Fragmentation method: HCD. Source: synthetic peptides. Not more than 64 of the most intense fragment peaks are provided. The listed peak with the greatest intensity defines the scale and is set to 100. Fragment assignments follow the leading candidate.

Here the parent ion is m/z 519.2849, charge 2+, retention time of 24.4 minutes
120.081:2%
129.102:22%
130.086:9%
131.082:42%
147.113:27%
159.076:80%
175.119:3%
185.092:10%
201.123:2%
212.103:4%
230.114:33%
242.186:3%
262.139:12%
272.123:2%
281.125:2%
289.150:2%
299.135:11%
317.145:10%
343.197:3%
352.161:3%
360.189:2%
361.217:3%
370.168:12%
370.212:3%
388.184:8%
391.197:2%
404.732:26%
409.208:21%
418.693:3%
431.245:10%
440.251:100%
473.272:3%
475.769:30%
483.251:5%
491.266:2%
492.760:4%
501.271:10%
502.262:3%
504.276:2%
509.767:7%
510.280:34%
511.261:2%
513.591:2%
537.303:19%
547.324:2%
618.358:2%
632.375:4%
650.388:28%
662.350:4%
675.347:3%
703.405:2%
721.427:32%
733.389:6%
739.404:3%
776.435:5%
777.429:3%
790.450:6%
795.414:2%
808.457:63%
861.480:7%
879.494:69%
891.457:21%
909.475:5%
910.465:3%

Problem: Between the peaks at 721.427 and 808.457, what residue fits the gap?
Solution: That is a gap of 87.030, so it matches serine (S) (residue mass 87.032).

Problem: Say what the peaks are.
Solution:
  147.113 y1
  262.139 y2
  409.208 y3
  537.303 y4
  650.388 y5
  721.427 y6
  361.217 y6++
  808.457 y7
  404.732 y7++
  879.494 y8
  440.251 y8++
  475.769 y9++
  159.076 b2
  230.114 b3
  317.145 b4
  388.184 b5
  501.271 b6
  776.435 b8
  891.457 b9
  129.102 y1-H2O
  130.086 y1-NH3
  391.197 y3-H2O
  632.375 y5-H2O
  790.450 y7-H2O
  861.480 y8-H2O
  431.245 y8-H2O++
  212.103 b3-H2O
  299.135 b4-H2O
  370.168 b5-H2O
  483.251 b6-H2O
  131.082 a2
  289.150 a4
  360.189 a5
  473.272 a6
  510.280 precursor-H2O++
  242.186 LK internal
  343.197 ASAL internal
  120.081 imm. F

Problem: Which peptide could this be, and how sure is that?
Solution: SAASALKFDK (prob. 0.99)

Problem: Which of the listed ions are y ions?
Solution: y1, y2, y3, y4, y5, y6, y7, y8 and y9.

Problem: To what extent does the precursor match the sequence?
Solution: Error in ppm: -0.1 (calculated m/z 519.2849).